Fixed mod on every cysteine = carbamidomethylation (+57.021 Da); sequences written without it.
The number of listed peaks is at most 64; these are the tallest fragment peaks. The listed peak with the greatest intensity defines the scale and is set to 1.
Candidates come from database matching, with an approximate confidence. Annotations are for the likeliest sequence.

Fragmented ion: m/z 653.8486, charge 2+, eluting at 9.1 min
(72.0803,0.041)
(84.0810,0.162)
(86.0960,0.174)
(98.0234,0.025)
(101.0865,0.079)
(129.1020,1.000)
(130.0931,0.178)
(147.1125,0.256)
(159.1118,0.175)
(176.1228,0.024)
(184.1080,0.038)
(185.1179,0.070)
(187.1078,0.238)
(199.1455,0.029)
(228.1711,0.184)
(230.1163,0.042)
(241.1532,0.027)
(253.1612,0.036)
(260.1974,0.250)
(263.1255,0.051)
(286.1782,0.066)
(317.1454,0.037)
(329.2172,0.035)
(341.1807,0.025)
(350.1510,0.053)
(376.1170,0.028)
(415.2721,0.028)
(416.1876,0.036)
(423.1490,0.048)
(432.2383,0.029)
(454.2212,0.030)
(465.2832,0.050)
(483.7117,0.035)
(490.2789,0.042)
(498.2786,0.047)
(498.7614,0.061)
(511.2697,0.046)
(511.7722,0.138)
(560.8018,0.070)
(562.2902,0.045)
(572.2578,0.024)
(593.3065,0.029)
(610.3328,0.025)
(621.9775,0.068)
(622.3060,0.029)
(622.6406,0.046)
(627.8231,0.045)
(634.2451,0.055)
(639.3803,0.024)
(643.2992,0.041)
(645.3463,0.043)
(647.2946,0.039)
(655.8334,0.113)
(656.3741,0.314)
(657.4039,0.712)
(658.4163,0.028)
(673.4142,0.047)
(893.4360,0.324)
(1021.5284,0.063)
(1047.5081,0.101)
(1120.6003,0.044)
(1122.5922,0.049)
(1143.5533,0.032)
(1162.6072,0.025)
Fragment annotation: 147.11 -> y(1); 260.20 -> y(2); 893.44 -> y(8); 1021.53 -> y(9); 511.27 -> y(9)++; 1120.60 -> y(10); 560.80 -> y(10)++; 610.33 -> y(11)++; 187.11 -> b(2); 286.18 -> b(3); 1047.51 -> b(10); 129.10 -> y(1)-H2O; 1143.55 -> b(11)-NH3; 159.11 -> a(2); 645.35 -> p-NH3++; 423.15 -> internal-SYGD; 634.25 -> internal-PNSYGD; 72.08 -> Imm-V; 84.08 -> Imm-K-NH3; 86.10 -> Imm-L/I
Peptide: SVVKPNSYGDIK
Conf.: 0.99
Alternatives: -
Theoretical neutral mass: 1305.6929 Da
Bond coverage: 6 of 11
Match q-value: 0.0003
Measured neutral mass: 1305.683 Da
Order not fixed by the main ion series: P5-D10

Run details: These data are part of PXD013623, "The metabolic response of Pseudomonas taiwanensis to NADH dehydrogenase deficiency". Species of origin: Pseudomonas taiwanensis. Conditions of this sample: strain: VLB120; material: cells. Proteolysis: trypsin. The instrument used was 6550 iFunnel Q-TOF LC/MS.